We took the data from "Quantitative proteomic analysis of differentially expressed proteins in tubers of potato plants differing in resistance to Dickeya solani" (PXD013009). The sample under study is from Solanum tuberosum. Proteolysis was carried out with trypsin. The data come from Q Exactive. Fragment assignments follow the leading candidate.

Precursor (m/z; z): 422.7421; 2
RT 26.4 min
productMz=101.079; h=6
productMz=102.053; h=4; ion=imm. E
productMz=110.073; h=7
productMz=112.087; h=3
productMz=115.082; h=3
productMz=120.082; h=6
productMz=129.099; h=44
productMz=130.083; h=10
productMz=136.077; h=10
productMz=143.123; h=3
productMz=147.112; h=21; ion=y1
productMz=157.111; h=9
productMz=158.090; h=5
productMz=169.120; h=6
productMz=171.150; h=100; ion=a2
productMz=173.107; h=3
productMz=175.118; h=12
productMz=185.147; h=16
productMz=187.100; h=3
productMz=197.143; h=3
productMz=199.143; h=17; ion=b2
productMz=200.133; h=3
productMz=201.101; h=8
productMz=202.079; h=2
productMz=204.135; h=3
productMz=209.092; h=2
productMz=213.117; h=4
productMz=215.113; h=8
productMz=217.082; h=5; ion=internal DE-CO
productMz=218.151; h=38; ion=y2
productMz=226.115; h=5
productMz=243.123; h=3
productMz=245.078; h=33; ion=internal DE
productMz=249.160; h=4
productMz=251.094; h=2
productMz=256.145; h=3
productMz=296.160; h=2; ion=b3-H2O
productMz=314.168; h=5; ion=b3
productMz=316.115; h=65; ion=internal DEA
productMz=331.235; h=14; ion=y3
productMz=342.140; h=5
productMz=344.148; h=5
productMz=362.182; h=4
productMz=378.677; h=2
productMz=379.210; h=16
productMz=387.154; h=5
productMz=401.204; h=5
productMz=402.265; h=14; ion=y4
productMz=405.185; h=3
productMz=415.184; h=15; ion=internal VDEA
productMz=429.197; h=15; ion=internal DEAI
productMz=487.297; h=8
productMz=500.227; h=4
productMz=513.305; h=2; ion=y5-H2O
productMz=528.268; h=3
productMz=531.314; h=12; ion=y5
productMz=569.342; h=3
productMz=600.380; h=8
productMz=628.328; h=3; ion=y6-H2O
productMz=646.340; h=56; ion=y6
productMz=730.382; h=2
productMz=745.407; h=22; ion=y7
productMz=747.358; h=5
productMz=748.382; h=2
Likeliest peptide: VVDEAIAK (confidence 99%)
Share of listed intensity explained: 62%
Bond coverage: 7 of 7
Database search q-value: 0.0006
Neutral mass: 843.470 Da
Stretches of unproven order: none